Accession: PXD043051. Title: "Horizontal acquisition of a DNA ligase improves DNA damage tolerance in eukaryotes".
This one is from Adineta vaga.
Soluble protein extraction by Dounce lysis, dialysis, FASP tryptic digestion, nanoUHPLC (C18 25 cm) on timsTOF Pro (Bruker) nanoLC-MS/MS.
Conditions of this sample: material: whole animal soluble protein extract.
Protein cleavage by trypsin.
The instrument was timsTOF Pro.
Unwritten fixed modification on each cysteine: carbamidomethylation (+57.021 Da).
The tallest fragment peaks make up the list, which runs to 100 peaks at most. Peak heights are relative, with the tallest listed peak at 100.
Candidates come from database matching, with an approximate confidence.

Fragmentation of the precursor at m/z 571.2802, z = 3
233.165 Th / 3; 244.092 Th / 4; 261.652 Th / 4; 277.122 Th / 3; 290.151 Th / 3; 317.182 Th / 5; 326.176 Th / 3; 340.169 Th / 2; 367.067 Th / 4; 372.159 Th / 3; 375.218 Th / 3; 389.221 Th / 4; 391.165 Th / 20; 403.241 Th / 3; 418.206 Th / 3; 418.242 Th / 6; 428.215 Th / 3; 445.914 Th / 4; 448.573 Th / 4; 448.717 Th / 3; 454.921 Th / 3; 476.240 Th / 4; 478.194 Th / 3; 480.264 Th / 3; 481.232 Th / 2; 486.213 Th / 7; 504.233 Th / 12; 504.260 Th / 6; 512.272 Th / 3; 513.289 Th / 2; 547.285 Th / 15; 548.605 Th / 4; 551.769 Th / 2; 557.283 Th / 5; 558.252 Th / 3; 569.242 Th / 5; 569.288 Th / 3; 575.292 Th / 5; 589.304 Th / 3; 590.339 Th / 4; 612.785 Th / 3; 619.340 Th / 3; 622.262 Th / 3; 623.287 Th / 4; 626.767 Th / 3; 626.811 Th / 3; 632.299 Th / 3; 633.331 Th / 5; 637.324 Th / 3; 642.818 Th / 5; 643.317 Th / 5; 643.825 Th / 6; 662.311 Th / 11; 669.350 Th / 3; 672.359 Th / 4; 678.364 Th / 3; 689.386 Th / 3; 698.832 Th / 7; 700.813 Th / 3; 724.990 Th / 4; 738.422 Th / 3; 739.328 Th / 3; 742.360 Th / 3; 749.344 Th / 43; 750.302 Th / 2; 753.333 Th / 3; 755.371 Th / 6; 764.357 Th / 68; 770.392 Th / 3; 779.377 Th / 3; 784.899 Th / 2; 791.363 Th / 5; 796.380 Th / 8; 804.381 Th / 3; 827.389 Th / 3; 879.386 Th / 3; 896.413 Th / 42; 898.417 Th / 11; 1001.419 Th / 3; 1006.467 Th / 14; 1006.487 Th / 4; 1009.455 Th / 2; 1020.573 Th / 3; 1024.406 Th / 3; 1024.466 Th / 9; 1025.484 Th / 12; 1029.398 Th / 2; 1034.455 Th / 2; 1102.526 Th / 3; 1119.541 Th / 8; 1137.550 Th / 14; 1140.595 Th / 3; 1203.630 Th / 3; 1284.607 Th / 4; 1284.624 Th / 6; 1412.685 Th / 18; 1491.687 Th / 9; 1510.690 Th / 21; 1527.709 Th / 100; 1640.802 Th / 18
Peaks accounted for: 418.242 is y3 +RDK | 547.285 is y4 +E | 662.311 is y5 +D | 749.344 is y6 +S | 896.413 is y7 +F | 1024.466 is y8 +Q | 1137.550 is y9 +L | 1284.624 is y10 +F | 642.818 is y10²⁺ | 1412.685 is y11 +Q | 1527.709 is y12 +D | 764.357 is y12²⁺ | 1640.802 is y13 +L | 428.215 is b4 | 879.386 is y7-NH3 | 1006.467 is y8-H2O | 1119.541 is y9-H2O | 1510.690 is y12-NH3 | 558.252 is b5-NH3 | 244.092 is int DQ | 389.221 is int QFL | 391.165 is int DQF | 478.194 is int QFSD | 643.317 is y10²⁺ 13C
Rank 1: ALDQFLQFSDERDK
Estimated probability: 99%
Modifications: none; Molecular formula: C75H114N20O26; Matched intensity: 60%; Cleavages seen: 11 of 13; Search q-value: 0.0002